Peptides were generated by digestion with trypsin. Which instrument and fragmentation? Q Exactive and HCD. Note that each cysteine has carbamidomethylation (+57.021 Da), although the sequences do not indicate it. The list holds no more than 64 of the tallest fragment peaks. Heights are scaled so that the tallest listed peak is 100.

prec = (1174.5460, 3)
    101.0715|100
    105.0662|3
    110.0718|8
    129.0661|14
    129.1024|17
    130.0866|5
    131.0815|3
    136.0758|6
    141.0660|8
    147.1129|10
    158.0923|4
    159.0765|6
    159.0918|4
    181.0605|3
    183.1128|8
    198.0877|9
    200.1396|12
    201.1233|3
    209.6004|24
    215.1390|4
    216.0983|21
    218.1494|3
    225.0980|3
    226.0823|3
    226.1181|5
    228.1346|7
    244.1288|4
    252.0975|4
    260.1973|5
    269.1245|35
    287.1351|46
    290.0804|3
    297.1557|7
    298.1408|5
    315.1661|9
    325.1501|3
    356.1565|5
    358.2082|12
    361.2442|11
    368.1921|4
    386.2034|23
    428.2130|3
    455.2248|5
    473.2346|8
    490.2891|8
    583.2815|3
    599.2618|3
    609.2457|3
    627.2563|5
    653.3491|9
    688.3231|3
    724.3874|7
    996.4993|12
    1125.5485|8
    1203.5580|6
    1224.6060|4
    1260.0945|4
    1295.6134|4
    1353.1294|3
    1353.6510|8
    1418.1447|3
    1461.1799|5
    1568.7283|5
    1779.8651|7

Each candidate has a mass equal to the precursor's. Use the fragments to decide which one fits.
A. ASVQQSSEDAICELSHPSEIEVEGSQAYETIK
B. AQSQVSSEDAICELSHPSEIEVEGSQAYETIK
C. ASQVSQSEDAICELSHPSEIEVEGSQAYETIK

Pick C, ASQVSQSEDAICELSHPSEIEVEGSQAYETIK.

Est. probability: 99%
Interpreted peaks: Imm-Q (101.0715) | b3 (287.1351) | b3-H2O (269.1245) | b4 (386.2034) | int. SQ (216.0983) | y1-H2O (129.1024) | int. QV-CO (200.1396) | a4 (358.2082) | y9 (996.4993) | y3 (361.2442) | y1 (147.1129) | int. SQV (315.1661) | y5 (653.3491) | int. SQ-H2O (198.0877) | b5 (473.2346) | Imm-H (110.0718) | y10 (1125.5485) | b2-H2O (141.0660) | y12 (1353.6510) | int. LS-H2O (183.1128) | y4 (490.2891) | y6 (724.3874) | int. SQV-H2O (297.1557) | y16 (1779.8651) | int. QV (228.1346) | Imm-Y (136.0758) | y21++ (1203.5580) | b2 (159.0765) | y1-NH3 (130.0866) | y28++ (1568.7283) | y2 (260.1973) | b5-H2O (455.2248) | y26++ (1461.1799) | y22++ (1260.0945) | y23++ (1295.6134) | int. TI (215.1390) | y11 (1224.6060) | b4-H2O (368.1921) | b6-H2O (583.2815) | int. SH (225.0980) | int. LS (201.1233) | a2 (131.0815) | b7 (688.3231) | int. CE (290.0804) | y24++ (1353.1294)